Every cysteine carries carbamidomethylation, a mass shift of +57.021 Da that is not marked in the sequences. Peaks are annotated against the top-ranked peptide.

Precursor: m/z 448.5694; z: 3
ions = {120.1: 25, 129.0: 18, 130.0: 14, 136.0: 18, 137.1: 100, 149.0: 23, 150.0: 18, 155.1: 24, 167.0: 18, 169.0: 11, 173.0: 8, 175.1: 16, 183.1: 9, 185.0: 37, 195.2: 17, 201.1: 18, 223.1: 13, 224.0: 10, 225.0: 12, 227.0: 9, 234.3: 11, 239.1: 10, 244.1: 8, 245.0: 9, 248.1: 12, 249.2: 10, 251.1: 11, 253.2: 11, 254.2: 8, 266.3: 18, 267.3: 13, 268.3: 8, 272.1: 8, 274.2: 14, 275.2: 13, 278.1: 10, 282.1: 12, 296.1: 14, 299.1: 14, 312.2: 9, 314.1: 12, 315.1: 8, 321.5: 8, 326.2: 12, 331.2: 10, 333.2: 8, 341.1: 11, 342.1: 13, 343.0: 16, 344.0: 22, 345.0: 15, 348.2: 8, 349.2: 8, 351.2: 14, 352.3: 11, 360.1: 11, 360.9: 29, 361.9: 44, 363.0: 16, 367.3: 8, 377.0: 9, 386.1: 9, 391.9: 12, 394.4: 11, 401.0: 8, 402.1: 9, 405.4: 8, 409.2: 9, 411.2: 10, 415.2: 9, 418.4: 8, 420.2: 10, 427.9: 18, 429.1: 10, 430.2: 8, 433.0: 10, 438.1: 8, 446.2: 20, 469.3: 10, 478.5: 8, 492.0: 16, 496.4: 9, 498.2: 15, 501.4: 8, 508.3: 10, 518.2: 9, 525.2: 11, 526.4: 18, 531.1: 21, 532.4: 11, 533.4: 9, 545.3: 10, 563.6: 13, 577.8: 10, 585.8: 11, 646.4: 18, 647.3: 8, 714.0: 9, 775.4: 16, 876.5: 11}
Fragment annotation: 185.0 = y1 +R[Label:13C(6)15N(4)], 299.1 = y2 +N, 446.2 = y3 +F, 545.3 = y4 +V, 646.4 = y5 +T, 775.4 = y6 +E, 876.5 = y7 +T, 331.2 = b3 +K[Label:13C(6)15N(2)]GH, 120.1 = immonium F, 647.3 = y5 iso1
Suggested sequence: K[Label:13C(6)15N(2)]GHHTETVFNR[Label:13C(6)15N(4)]
Certainty: 99%
Molecular formula: C45[13C]12H88N14[15N]6O17
Calculated monoisotopic mass: 1342.6861 Da
Precursor mass error: +0.2 ppm
Explained intensity: 12%
Source protein: Chromodomain-helicase-DNA-binding protein 8 (CHD8, Q9HCK8)
Location: 2394-2404
Species: Homo sapiens
Stretches of unproven order: K1-H3

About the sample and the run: organism=Homo sapiens. Note that the instrument was Orbitrap Fusion. Fragment m/z values are accurate only to about 0.5.